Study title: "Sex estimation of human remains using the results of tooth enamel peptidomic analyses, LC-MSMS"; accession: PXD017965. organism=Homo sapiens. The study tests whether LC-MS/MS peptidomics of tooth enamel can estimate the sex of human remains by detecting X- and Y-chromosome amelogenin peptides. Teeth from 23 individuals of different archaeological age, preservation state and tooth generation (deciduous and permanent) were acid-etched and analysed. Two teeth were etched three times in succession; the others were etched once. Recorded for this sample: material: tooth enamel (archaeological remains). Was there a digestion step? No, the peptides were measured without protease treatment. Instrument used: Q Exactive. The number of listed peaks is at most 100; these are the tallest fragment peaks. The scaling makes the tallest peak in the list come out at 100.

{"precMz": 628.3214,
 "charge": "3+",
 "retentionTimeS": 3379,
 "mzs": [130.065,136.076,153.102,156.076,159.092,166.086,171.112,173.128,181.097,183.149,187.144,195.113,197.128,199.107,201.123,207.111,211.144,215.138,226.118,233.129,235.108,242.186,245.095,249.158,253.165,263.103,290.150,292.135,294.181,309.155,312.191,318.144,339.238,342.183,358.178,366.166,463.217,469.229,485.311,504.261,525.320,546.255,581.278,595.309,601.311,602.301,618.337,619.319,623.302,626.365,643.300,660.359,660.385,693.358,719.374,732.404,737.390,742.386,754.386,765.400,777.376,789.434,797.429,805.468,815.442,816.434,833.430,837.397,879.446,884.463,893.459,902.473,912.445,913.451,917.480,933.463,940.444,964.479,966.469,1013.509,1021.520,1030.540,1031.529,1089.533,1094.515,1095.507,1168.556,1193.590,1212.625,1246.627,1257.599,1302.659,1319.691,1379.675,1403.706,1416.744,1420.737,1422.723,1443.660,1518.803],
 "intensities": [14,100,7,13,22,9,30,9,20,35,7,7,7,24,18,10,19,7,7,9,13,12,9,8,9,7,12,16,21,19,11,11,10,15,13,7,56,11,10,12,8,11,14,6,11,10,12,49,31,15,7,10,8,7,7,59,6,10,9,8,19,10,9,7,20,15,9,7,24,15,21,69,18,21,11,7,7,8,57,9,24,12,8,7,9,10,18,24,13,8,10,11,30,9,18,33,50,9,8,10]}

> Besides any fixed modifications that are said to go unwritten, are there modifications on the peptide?
Yes. Modification(s): oxidation on M9.

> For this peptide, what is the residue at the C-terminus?
That is serine (S).

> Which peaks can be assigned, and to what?
Y immonium (136.076); W immonium (159.092); a2 (171.112); b2-H2O (181.097); PL-CO internal (183.149); PP internal (195.113); b2 (199.107); PL internal (211.144); LK internal (242.186); b3-H2O (294.181); b3 (312.191); PLK internal (339.238); PPY internal (358.178); y3 (366.166); y4 (463.217); SM[Oxidation]IR internal (504.261); PLKW internal (525.320); y5-H2O (601.311); y5 (619.319); b5 (626.365); y6 (732.404); y12-H2O++ (777.376); b6 (789.434); y7-CH4SO (815.442); PLKWYQ internal (816.434); y7 (879.446); y8-CH4SO (902.473); b7 (917.480); y8 (966.469); y10-CH4SO (1193.590); b10-H2O (1246.627); y10 (1257.599); y11-CH4SO (1379.675); b11-NH3 (1403.706); b11 (1420.737); y11 (1443.660)

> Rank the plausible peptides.
#1 TPLKWYQSM[Oxidation]IRPPYS (confident)

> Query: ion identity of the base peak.
m/z 136.076 is Y immonium: the immonium ion of tyrosine.